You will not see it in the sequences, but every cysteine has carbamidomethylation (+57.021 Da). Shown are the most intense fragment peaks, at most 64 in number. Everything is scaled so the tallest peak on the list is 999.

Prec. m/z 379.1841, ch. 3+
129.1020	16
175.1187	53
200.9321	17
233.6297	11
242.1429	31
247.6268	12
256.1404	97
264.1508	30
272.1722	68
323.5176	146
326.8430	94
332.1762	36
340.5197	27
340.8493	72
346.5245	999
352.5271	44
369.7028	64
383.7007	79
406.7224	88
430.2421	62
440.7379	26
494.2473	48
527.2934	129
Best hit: S[Phospho]RERPSAPR - 99%
Cleavages seen: 6 of 8; Neutral mass: 1134.530 Da
Annotation: precursor-H3PO4+++ = 346.52, y8+++ = 323.52, y5 = 527.29, b4-H3PO4++ = 256.14, y7++ = 406.72, b7-H3PO4++ = 383.70, y2 = 272.17, y4 = 430.24, y1 = 175.12, y5++ = 264.15

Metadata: Species sampled: Homo sapiens. The sample: material: cancer cell line. Protein digestion was performed with trypsin. The data come from Q Exactive Plus.